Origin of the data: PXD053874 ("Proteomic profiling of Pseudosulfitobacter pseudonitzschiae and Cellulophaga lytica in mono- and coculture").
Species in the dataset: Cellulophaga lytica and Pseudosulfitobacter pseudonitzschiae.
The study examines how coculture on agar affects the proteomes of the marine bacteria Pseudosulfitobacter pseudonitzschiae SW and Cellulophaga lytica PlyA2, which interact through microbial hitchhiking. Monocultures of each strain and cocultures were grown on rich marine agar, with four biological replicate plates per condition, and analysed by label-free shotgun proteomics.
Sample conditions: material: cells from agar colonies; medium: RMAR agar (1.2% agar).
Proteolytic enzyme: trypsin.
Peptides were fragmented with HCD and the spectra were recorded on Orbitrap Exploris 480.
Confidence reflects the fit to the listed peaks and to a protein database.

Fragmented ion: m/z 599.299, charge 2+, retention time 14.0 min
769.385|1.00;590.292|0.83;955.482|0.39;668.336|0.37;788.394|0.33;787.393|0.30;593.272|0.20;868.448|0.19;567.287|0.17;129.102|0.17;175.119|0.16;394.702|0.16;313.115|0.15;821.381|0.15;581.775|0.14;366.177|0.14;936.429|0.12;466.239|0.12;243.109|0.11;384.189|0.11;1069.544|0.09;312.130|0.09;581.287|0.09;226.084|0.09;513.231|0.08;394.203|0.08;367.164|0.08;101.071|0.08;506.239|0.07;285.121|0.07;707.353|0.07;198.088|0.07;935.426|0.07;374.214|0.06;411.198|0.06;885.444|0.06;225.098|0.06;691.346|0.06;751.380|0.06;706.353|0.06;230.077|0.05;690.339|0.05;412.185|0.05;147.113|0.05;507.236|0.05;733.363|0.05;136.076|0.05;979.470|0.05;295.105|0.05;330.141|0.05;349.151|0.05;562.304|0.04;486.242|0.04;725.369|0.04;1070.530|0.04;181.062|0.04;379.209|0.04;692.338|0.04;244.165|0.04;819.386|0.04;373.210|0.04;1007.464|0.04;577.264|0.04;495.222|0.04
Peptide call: QNSVTTTSGFR
How sure: 99%
Modified residues: none
Formula: C49H80N16O19
Intensity explained: 54%
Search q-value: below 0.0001
Protein: GTP cyclohydrolase 1 (folE, F0RCU0)
Location: 168-178
Protein's organism: Cellulophaga lytica
Stretches of unproven order: Q1-N2, G9-F10
Assignments: {"y_7": 769.39, "precursor-H2O^2": 590.29, "y_9": 955.48, "y_6": 668.34, "y_8": 868.45, "y_5": 567.29, "y_1": 175.12, "b_3-NH3": 313.12, "y_4": 466.24, "b_2": 243.11, "b_3-H2O": 312.13, "b_2-NH3": 226.08, "b_5-NH3": 513.23, "a_1": 101.07, "b_4-H2O": 411.20, "b_2-H2O": 225.10, "y_7-H2O": 751.38, "b_4-NH3": 412.19, "b_3": 330.14, "y_3": 379.21, "b_8": 819.39}